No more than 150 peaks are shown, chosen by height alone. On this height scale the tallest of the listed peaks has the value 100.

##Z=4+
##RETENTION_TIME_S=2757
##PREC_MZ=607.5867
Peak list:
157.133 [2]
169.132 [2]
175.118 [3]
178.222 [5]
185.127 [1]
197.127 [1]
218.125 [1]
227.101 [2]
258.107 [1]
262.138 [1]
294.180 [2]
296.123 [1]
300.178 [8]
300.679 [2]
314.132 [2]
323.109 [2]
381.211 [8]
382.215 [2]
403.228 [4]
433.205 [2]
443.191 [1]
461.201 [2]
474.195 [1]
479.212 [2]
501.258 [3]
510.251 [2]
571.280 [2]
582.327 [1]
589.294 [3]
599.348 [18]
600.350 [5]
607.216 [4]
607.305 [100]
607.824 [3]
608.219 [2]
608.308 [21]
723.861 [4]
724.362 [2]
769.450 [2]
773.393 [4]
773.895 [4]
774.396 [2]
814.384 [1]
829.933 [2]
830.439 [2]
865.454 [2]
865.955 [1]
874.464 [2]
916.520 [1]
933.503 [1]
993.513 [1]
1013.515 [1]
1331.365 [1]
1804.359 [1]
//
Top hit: AIDAKDAEKAQAAYVLAVPVIDR (90%)
Elemental formula: C108H179N29O34
Calculated monoisotopic mass: 2426.3169 Da
Precursor error: +0.3 ppm
Intensity explained: 29%
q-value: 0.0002
Observed mass: 2426.318 Da
Residues the ladder does not order: A1-I2, D3-E8, K9-A10, Q11-Y14, P19-V20, I21-D22
Interpreted peaks: [(175.118, "y1"), (403.228, "y3"), (599.348, "y5"), (300.178, "y5^2"), (769.450, "y7"), (185.127, "b2"), (814.384, "b8"), (1013.515, "b10"), (723.861, "b14^2"), (773.393, "b15^2"), (829.933, "b16^2"), (865.454, "b17^2"), (582.327, "y5-NH3"), (157.133, "a2"), (169.132, "internal-VP-CO"), (197.127, "internal-VP"), (300.679, "y5^2 isotope"), (600.350, "y5 isotope"), (724.362, "b14^2 isotope"), (773.895, "b15^2 isotope"), (774.396, "b15^2 2nd isotope"), (830.439, "b16^2 isotope"), (865.955, "b17^2 isotope")]

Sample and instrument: Peptides were produced with trypsin as the protease. The spectra come from Orbitrap Fusion Lumos, and fragmentation was by HCD.